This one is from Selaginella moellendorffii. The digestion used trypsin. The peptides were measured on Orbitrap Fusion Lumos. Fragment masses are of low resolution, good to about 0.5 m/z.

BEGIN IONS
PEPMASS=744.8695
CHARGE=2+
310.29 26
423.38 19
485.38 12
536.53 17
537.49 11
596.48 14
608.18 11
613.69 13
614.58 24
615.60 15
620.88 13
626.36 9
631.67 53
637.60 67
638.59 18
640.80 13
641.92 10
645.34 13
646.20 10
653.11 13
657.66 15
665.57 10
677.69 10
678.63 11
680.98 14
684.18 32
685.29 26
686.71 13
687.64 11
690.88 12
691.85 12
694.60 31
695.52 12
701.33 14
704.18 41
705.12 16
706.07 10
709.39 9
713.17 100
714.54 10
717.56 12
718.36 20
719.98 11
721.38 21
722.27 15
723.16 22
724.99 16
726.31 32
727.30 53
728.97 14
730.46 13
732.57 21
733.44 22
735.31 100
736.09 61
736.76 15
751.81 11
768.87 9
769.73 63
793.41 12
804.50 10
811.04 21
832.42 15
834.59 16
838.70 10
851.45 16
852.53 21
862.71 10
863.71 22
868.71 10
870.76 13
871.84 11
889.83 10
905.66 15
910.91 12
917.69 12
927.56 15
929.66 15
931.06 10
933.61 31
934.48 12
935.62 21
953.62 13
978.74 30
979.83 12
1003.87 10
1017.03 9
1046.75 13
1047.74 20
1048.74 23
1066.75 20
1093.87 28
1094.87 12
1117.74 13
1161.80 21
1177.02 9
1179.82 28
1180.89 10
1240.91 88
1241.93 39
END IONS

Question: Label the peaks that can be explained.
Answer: 310.29 [y2]; 423.38 [y3]; 536.53 [y4]; 637.60 [y5]; 863.71 [y7]; 978.74 [y8]; 1093.87 [y9]; 1240.91 [y10]; 694.60 [y11++]; 626.36 [b5]; 852.53 [b7]; 953.62 [b8]; 1066.75 [b9]; 1179.82 [b10]; 721.38 [b6-H2O]; 834.59 [b7-H2O]; 935.62 [b8-H2O]; 1048.74 [b9-H2O]; 1161.80 [b10-H2O]; 638.59 [y5 isotope]; 979.83 [y8 isotope]; 1094.87 [y9 isotope]; 1180.89 [b10 isotope]; 1241.93 [y10 isotope]

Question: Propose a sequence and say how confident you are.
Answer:
#1 TM(ox)M(ox)DDLITLIYK | 99%

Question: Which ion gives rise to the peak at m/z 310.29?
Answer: What appears at m/z 310.29 is y2, namely the last 2 residues (YK), charge 1+.

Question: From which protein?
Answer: Eukaryotic translation initiation factor 3 subunit C (SELMODRAFT_437467, D8QR29), residues 458 to 469.

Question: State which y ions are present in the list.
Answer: y2, y3, y4, y5, y7, y8, y9, y10 and y11.